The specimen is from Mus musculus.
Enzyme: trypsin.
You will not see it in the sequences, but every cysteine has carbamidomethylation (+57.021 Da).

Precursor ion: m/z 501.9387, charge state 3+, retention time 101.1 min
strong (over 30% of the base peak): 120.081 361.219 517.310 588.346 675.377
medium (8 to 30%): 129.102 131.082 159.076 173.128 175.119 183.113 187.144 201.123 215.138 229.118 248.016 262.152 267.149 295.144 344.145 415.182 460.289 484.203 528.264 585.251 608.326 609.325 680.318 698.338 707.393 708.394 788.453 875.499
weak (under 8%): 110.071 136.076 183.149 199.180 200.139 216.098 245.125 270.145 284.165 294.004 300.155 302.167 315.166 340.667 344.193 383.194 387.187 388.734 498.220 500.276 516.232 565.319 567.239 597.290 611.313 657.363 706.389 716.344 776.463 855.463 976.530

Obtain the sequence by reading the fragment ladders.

The precursor ion (m/z 501.9387, charge 3+) has a neutral mass of 1502.794 Da.

y-ion ladder, read starting at the C-terminus, from H2O plus a proton (19.018):
y1 175.119: +156.101 = R
y2 262.152: +87.033 = S
y3 361.219: +99.067 = V
y4 460.289: +99.070 = V
y5 517.310: +57.021 = G
y6 588.346: +71.036 = A
y7 675.377: +87.031 = S
y8 788.453: +113.076 = L/I
y9 875.499: +87.046 = S
y10 976.530: +101.031 = T
Step from the final y ion to the whole peptide (MH+): 527.27 = a gap, not read here

Take a proton (1.007) as the start and read the b series from the N-terminus:
b2 229.118: +228.111 = a gap that fits D + L/I, or E + V, or M + P (order open)
b3 344.145: +115.027 = D
b4 415.182: +71.037 = A
b5 528.264: +113.082 = L/I
b7 716.344: +188.080 = a gap that fits G + M, or S + T (order open)

From these steps alone: (228.111 Da)DALTSLSAGVVSR. Read L as L or I.

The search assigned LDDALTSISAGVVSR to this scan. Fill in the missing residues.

228.111 Da is LD, whose residues add up to 228.111.
Calculated mass 1502.794 Da; observed 1502.794 Da.

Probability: 99%
Annotated peaks: 175.119 [y_1 +R], 262.152 [y_2 +S], 361.219 [y_3 +V], 460.289 [y_4 +V], 517.310 [y_5 +G], 588.346 [y_6 +A], 675.377 [y_7 +S], 788.453 [y_8 +I], 875.499 [y_9 +S], 976.530 [y_10 +T], 229.118 [b_2 +LD], 344.145 [b_3 +D], 415.182 [b_4 +A], 528.264 [b_5 +L], 716.344 [b_7 +TS], 245.125 [y_2-NH3], 344.193 [y_3-NH3], 657.363 [y_7-H2O], 698.338 [b_7-H2O], 201.123 [a_2], 387.187 [a_4], 131.082 [int. SA-CO], 159.076 [int. SA], 187.144 [int. LT-CO], 215.138 [int. LT], 216.098 [int. SAG], 300.155 [int. DAL], 315.166 [int. SAGV]